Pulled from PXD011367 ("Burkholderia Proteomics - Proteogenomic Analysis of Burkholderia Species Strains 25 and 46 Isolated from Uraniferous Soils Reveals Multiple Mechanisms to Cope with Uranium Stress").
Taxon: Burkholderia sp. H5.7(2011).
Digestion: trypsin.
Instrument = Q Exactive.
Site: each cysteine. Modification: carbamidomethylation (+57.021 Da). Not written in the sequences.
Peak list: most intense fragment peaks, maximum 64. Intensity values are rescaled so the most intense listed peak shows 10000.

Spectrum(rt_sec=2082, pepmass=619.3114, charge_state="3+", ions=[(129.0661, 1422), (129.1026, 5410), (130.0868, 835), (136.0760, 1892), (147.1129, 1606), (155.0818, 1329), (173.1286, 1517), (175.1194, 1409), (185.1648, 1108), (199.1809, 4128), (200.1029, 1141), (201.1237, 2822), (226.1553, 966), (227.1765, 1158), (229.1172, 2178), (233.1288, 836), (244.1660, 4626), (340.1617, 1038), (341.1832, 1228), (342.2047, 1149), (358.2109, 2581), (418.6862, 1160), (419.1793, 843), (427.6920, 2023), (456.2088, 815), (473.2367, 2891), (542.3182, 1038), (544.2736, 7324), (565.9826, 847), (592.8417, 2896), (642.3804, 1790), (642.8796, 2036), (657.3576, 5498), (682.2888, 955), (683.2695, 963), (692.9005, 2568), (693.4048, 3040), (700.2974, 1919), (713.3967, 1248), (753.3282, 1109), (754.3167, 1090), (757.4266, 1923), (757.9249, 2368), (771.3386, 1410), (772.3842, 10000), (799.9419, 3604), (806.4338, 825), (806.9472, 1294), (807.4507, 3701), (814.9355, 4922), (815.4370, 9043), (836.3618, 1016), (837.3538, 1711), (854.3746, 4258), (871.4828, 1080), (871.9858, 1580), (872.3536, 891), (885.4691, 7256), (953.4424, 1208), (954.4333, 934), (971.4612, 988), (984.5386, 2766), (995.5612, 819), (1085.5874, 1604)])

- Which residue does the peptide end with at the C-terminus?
  Lysine, written K.

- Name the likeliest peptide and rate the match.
  AGAGTGGNNATVLDIADNPK
Estimated probability: 99%

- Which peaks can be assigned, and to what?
  129.0661 (b2), 129.1026 (y1-H2O), 130.0868 (y1-NH3), 147.1129 (y1), 173.1286 (internal-TV-CO), 200.1029 (b3), 201.1237 (internal-TV), 226.1553 (y2-H2O), 229.1172 (internal-LD), 244.1660 (y2), 340.1617 (b5-H2O), 341.1832 (y3-NH3), 342.2047 (internal-LDI), 358.2109 (y3), 456.2088 (y4-NH3), 473.2367 (y4), 544.2736 (y5), 657.3576 (y6), 682.2888 (b9-H2O), 683.2695 (b9-NH3), 700.2974 (b9), 753.3282 (b10-H2O), 754.3167 (b10-NH3), 771.3386 (b10), 772.3842 (y7), 854.3746 (b11-H2O), 885.4691 (y8), 953.4424 (b12-H2O), 954.4333 (b12-NH3), 971.4612 (b12), 984.5386 (y9), 1085.5874 (y10)

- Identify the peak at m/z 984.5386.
  You are looking at y9 at m/z 984.5386, which corresponds to the last 9 residues (VLDIADNPK), charge 1+.

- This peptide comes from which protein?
  Lipoprotein (DF015_02655, A0AB74DE92, Burkholderia ubonensis), residues 158 to 177 (other genes whose proteins hold it: 4).